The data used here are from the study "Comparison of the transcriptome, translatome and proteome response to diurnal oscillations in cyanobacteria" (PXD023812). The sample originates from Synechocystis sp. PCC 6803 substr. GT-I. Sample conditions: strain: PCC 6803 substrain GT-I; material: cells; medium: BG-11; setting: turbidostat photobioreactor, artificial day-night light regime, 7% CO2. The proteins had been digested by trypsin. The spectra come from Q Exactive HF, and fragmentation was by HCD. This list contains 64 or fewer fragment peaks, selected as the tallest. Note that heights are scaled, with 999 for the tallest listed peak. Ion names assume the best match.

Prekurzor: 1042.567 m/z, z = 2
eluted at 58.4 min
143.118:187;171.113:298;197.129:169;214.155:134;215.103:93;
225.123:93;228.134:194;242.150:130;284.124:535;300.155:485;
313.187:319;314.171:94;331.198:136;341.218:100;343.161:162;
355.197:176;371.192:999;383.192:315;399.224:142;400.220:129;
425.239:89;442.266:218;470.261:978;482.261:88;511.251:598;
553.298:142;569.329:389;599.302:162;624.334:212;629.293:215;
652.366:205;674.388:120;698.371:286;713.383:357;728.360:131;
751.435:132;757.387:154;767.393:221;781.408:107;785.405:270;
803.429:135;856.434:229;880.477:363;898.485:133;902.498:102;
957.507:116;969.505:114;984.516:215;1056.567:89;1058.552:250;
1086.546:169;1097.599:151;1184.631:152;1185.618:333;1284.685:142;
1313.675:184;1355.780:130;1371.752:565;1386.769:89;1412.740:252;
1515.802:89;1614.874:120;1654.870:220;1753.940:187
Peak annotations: 331.198 is y(3) +QIA, 713.383 is y(7), 1058.552 is y(10) +PTF, 1386.769 is y(13) +SLK, 1515.802 is y(14) +E, 1614.874 is y(15) +V, 957.507 is y(18)^2 +EAV, 171.113 is b(2) +AV, 300.155 is b(3) +E, 371.192 is b(4) +A, 470.261 is b(5) +V, 569.329 is b(6) +V, 698.371 is b(7) +E, 785.405 is b(8) +S, 898.485 is b(9) +L, 1371.752 is b(13), 1654.870 is b(16) +PAD, 1753.940 is b(17) +V, 313.187 is y(3)-H2O, 314.171 is y(3)-NH3, 599.302 is y(6)-NH3, 767.393 is b(8)-H2O, 880.477 is b(9)-H2O, 143.118 is a(2), 442.266 is a(5), 214.155 is QI-CO internal, 215.103 is DV internal, 228.134 is VQ internal, 242.150 is QI internal, 284.124 is PAD internal, 341.218 is VQI internal, 343.161 is DVQ internal, 383.192 is PADV internal, 399.224 is VEAV internal, 511.251 is PADVQ internal, 624.334 is PADVQI internal, 629.293 is PTFPAD internal
Sequence: AVEAVVESLKPTFPADVQIA, probability 0.99
Explained intensity: 71%
Bond coverage: 12 of 19
Source protein: Cation or drug efflux system protein (slr0794, Q55935)
Stretches of unproven order: A1-V2, P11-F13, P14-D16, Q18-A20